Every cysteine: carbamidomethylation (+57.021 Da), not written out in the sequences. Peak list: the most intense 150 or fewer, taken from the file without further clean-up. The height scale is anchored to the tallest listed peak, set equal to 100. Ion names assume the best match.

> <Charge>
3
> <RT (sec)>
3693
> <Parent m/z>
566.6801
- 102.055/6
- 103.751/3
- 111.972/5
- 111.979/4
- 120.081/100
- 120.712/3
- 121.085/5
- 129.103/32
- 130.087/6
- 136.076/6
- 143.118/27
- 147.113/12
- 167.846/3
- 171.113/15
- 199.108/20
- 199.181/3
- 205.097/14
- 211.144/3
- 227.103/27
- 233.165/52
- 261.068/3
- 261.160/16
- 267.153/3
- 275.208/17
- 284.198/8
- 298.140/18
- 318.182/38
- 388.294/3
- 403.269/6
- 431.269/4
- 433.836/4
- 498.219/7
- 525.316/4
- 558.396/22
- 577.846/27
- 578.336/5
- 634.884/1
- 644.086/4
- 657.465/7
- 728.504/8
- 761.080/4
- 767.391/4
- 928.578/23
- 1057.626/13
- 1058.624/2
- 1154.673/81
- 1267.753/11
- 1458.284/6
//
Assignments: y1 +K at 147.113, y2 +K at 275.208, y3 +I at 388.294, y5 +GL at 558.396, y6 +V at 657.465, y7 +A at 728.504, y9 +AE at 928.578, y10 +E at 1057.626, y11 +P at 1154.673, y11^2 at 577.846, y12 +L at 1267.753, b2 +IF at 261.160, b3 +G at 318.182, b4 +I at 431.269, y1-H2O at 129.103, y1-NH3 at 130.087, a2 at 233.165, a4 at 403.269, internal-GI-CO at 143.118, internal-GI at 171.113, internal-PE-CO at 199.108, internal-FG at 205.097, internal-LP at 211.144, internal-PE at 227.103, internal-GIL at 284.198, internal-PEA at 298.140, internal-PEAEA at 498.219, E immonium at 102.055, F immonium at 120.081, F immonium+i at 121.085, y10+i at 1058.624
Plausible peptides:
1) IFGILPEAEAVGLIKK: 0.99
Monoisotopic mass: 1697.0127 Da
Backbone bonds with an ion: 12 of 15
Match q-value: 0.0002

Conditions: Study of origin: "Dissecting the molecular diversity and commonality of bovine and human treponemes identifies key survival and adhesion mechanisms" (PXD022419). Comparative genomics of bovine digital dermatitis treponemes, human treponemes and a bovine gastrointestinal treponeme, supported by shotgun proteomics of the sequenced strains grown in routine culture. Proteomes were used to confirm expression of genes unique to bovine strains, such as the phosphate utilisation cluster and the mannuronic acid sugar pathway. Sample conditions: organism: Treponema pedis; material: cell pellet. For digestion, trypsin was used. Instrument: Q Exactive.